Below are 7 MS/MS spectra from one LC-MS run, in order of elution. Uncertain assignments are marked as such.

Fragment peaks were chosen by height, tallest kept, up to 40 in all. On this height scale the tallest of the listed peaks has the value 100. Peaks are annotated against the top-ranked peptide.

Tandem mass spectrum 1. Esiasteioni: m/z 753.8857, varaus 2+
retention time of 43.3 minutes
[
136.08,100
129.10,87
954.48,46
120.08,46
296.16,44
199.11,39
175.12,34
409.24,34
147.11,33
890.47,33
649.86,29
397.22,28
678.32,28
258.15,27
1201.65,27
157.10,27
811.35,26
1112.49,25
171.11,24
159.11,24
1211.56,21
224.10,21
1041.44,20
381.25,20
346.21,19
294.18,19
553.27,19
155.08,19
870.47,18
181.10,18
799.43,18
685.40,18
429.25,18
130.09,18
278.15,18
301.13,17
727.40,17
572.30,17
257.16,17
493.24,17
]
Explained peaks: 147.11 [y1], 346.21 [y3], 493.24 [y4], 678.32 [y6], 954.48 [y8], 129.10 [y1-H2O], 130.09 [y1-NH3], 257.16 [y2-H2O], 258.15 [y2-NH3], 429.25 [y4-CH4SO], 727.40 [y7-CH4SO], 890.47 [y8-CH4SO], 1201.65 [y11-CH4SO], 224.10 [b3-H2O], 278.15 [PPT-H2O internal], 296.16 [PPT internal], 409.24 [PPTI internal], 572.30 [PPTIY internal], 136.08 [immonium Y]
Peptide: GSPPTIYINAM[Oxidation]AQK
Estimated probability: 0.85
Close rivals: something unlisted [0.15]
PTMs: oxidation on M11; Chemical formula: C66H107N17O21S; Precursor error: +1.3 ppm; Share of listed intensity explained: 55%; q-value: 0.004; Source protein: GMC oxidoreductase, putative (AFUA_3G08070, Q4WX34)

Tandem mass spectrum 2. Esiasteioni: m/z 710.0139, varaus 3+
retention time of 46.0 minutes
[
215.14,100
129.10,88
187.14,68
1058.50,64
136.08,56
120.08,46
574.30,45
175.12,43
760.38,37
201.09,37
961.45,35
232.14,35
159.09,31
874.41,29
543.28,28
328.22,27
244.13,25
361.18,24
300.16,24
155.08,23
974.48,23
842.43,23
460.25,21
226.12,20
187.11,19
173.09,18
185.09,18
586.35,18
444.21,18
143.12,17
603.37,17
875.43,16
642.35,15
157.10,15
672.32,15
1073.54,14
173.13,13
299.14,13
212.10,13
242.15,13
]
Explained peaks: 175.12 [y1], 232.14 [y2], 361.18 [y3], 460.25 [y4], 574.30 [y5], 760.38 [y6], 874.41 [y7], 961.45 [y8], 1058.50 [y9], 201.09 [b2], 300.16 [b3], 642.35 [b6], 842.43 [b8], 875.43 [b16-H2O 2+], 173.09 [a2], 157.10 [PS-CO internal], 185.09 [PS internal], 244.13 [KD internal], 299.14 [PSN internal], 444.21 [KDAE internal], 159.09 [immonium W]
Peptide: EAVVKDAEVEPSNWNVEGR
Estimated probability: 0.99
PTMs: none; Chemical formula: C91H142N26O33; Precursor error: -1.6 ppm; Share of listed intensity explained: 49%; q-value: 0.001

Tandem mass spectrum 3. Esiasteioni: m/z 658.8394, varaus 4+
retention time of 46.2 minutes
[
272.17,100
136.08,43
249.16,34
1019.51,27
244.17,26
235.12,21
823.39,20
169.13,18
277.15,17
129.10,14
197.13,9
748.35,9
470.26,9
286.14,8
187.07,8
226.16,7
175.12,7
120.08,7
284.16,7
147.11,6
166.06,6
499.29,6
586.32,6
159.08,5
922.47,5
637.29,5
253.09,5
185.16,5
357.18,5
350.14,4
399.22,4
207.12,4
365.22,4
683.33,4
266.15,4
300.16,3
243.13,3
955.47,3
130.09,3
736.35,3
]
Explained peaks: 147.11 [y1], 244.17 [y2], 499.29 [y5], 586.32 [y6], 955.47 [y19 2+], 277.15 [b2], 129.10 [y1-H2O], 130.09 [y1-NH3], 226.16 [y2-H2O], 683.33 [y7-H2O], 249.16 [a2], 350.14 [PHD internal], 136.08 [immonium Y]
Peptide: IYLVPHDASETARPINGPDSPGTPK
Estimated probability: 0.90
PTMs: none; Chemical formula: C116H182N32O38; Precursor error: -0.3 ppm; Share of listed intensity explained: 36%; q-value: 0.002

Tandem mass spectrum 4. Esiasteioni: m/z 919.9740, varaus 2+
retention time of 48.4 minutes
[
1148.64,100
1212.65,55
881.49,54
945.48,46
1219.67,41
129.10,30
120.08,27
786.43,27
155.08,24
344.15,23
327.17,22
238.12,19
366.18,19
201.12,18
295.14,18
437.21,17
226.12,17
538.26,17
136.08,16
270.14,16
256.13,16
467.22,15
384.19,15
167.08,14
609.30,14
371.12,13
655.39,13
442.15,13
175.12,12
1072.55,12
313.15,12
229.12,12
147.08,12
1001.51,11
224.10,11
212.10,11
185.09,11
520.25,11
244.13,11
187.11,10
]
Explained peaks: 175.12 [y1], 945.48 [y9], 1212.65 [y12], 244.13 [b3], 155.08 [b2-H2O], 226.12 [b3-H2O], 467.22 [b6-H2O], 538.26 [b7-H2O], 609.30 [b8-H2O], 238.12 [PSA-H2O internal], 256.13 [PSA internal], 313.15 [AGPS internal], 327.17 [TAGP internal]
Peptide: ATAGPSAAPGIPEIGMGVSR
Estimated probability: 0.50
Close rivals: ATAGPSAAPGIPEIGM[Oxidation]GVAR [0.10]; something unlisted [0.40]

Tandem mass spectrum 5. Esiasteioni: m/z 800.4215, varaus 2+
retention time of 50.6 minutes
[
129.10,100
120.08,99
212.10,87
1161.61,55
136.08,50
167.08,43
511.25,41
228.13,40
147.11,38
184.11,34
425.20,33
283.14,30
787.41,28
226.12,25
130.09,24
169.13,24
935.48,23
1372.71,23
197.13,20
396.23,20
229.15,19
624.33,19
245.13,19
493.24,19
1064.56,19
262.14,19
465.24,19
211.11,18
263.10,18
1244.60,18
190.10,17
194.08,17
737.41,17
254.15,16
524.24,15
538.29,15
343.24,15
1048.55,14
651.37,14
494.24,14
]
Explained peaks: 147.11 [y1], 262.14 [y2], 425.20 [y3], 538.29 [y4], 651.37 [y5], 1064.56 [y9], 1161.61 [y10], 1372.71 [y12], 228.13 [b2], 129.10 [y1-H2O], 130.09 [y1-NH3], 211.11 [b2-NH3], 283.14 [PGQ internal], 396.23 [PGQL internal], 494.24 [PNPGQ internal], 511.25 [PGQLD internal], 624.33 [PGQLDI internal], 136.08 [immonium Y]
Peptide: VQPNPGQLDIIYDK
Estimated probability: 0.99
PTMs: none; Chemical formula: C72H114N18O23; Precursor error: -1.2 ppm; Share of listed intensity explained: 49%; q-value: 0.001

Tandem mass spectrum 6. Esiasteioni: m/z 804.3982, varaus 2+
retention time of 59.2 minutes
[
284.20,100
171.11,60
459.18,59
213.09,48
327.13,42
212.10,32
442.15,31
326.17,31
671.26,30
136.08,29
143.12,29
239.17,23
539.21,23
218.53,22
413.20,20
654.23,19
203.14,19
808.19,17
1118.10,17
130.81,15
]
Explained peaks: 459.18 [y4], 671.26 [y6], 171.11 [b2], 284.20 [b3], 442.15 [y4-NH3], 654.23 [y6-NH3], 143.12 [a2], 212.10 [PN internal], 213.09 [PD internal], 326.17 [IPD internal], 327.13 [DPN internal], 539.21 [PDPND internal]
Peptide: GLLIPDLSQPDPNDN
Estimated probability: 0.90
PTMs: none; Chemical formula: C69H110N18O26; Precursor error: -1.3 ppm; Share of listed intensity explained: 76%; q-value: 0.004

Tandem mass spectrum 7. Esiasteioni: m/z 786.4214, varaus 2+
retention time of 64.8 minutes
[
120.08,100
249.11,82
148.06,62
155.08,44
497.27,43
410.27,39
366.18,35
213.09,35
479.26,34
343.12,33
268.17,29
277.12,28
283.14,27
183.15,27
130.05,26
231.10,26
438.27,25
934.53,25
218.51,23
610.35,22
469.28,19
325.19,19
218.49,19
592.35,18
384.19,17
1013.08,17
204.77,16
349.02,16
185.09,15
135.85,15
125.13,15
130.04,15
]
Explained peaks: 148.06 [y1], 249.11 [y2], 325.19 [b4], 438.27 [b5], 592.35 [b7], 934.53 [b11], 130.05 [y1-H2O], 231.10 [y2-H2O], 410.27 [a5], 268.17 [IGP internal], 283.14 [PGGA internal], 384.19 [PGGAT internal], 497.27 [PGGATL internal], 120.08 [immonium F]
Peptide: GIGPIPGGATLIFETE
Estimated probability: 0.90
PTMs: none; Chemical formula: C72H114N16O23; Precursor error: +2.5 ppm; Share of listed intensity explained: 56%; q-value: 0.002

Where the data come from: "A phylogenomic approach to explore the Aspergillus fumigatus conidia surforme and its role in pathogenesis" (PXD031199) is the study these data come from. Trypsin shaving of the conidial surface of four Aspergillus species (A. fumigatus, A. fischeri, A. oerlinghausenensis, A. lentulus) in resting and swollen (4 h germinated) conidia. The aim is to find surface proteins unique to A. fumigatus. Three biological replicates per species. Sample conditions: material: conidial surface peptides (trypsin shaving); medium: potato dextrose agar. Protease used: trypsin. Acquisition instrument: Q Exactive HF.